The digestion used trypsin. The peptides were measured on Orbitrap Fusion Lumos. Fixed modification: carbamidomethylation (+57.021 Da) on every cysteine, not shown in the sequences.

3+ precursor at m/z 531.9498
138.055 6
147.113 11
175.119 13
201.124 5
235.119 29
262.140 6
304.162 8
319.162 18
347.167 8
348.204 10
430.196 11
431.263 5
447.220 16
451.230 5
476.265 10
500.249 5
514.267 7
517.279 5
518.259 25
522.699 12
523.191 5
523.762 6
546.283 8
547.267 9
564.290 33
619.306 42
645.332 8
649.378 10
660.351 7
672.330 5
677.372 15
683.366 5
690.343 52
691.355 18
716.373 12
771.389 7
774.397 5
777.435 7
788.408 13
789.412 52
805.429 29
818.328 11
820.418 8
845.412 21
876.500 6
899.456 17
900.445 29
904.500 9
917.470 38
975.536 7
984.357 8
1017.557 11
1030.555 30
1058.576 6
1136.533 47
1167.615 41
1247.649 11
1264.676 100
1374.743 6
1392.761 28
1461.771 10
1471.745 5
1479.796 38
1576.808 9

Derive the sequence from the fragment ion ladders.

The neutral mass of the precursor (m/z 531.9498, 3+) is 1592.828 Da.

y ladder, starting at 19.018 for water plus a proton, read from the C-terminus:
y1 147.113: +128.095 = K
y2 262.140: +115.027 = D
y3 319.162: +57.022 = G
y4 447.220: +128.058 = Q
y5 518.259: +71.039 = A
y6 619.306: +101.047 = T
y7 690.343: +71.037 = A
y8 789.412: +99.069 = V
y9 917.470: +128.058 = Q
y10 1030.555: +113.085 = L/I
y11 1167.615: +137.060 = H
y12 1264.676: +97.061 = P
y13 1392.761: +128.085 = K
y14 1479.796: +87.035 = S
What remains between the final y ion and the whole peptide (MH+)? 114.04 = N

b-ion series, N-terminus onward, starting at 1.007 (a proton):
b 564.290: +563.283 = residues left unassigned
b 677.372: +113.082 = L/I
b 805.429: +128.057 = Q
b 904.500: +99.071 = V
b 975.536: +71.036 = A

The peptide assignment is NSKPHIQVATAQGDK, for which the calculated mass is 1592.827 Da. The masses do not tell L from I, so that choice is not read from the ladders.

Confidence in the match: 0.99
Peak annotations:
y12+	1264.68
y8+	789.41
y7+	690.34
y6+	619.31
y11+	1167.62
y14+	1479.80
y9+	917.47
b5+	564.29
y10+	1030.56
b7+	805.43
internal PH	235.12
y9-NH3+	900.45
y13+	1392.76
y5+	518.26
y3+	319.16
y9-H2O+	899.46
y4+	447.22
b6+	677.37
b7-NH3+	788.41
y4-NH3+	430.20
y12-NH3+	1247.65
y1+	147.11
internal PHI	348.20
a6+	649.38
y14-H2O+	1461.77
internal PHIQ	476.27
b5-NH3+	547.27
b8+	904.50
b5-H2O+	546.28
a7+	777.44
b6-NH3+	660.35
b9+	975.54
y13-H2O+	1374.74
b10-H2O+	1058.58
y2+	262.14
y5-H2O+	500.25
y7-H2O+	672.33